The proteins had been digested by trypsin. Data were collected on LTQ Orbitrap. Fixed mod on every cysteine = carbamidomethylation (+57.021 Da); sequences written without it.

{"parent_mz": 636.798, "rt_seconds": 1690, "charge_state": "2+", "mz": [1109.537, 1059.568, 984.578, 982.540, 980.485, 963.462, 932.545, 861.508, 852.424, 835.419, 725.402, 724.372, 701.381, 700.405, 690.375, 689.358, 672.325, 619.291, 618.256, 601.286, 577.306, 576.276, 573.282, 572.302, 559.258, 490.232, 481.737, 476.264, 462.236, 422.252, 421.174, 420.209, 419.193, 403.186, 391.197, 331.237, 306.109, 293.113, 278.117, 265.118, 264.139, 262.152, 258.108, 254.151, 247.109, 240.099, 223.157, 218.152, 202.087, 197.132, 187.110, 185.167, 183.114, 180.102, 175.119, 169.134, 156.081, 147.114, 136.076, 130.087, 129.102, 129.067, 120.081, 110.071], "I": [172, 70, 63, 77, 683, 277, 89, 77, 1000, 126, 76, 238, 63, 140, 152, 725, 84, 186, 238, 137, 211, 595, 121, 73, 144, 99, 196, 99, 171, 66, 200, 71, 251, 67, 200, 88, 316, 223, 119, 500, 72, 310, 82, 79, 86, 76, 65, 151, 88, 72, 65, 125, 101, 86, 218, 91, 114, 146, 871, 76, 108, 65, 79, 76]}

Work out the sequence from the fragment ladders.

Precursor (2+) at m/z 636.798: neutral mass 1271.581 Da.

y series, read from the C-terminus, starting from water plus a proton (19.018):
y1 175.119: +156.101 = R
y2 262.152: +87.033 = S
y3 391.197: +129.045 = E
y4 462.236: +71.039 = A
y5 576.276: +114.040 = N
y6 689.358: +113.082 = L/I
y7 852.424: +163.066 = Y
y8 980.485: +128.061 = Q
y9 1109.537: +129.052 = E
From the last y ion to the intact peptide (MH+): 163.05 = Y

b ions read from the N-terminal end; the starting point is a proton (1.007):
b2 293.113: +292.106 = possibly E + Y
b3 421.174: +128.061 = Q

Sequence matched: YEQYLNAESR (theoretical mass 1271.578 Da). The masses do not tell L from I, so that choice is not read from the ladders.

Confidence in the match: 0.99
Identified fragments: 136.076 (imm. Y); 175.119 (y1); 240.099 (EQ-H2O internal); 258.108 (EQ internal); 262.152 (y2); 265.118 (a2); 293.113 (b2); 391.197 (y3); 421.174 (b3); 462.236 (y4); 481.737 (y8-H2O++); 559.258 (y5-NH3); 576.276 (y5); 672.325 (y6-NH3); 689.358 (y6); 852.424 (y7); 963.462 (y8-NH3); 980.485 (y8); 1109.537 (y9)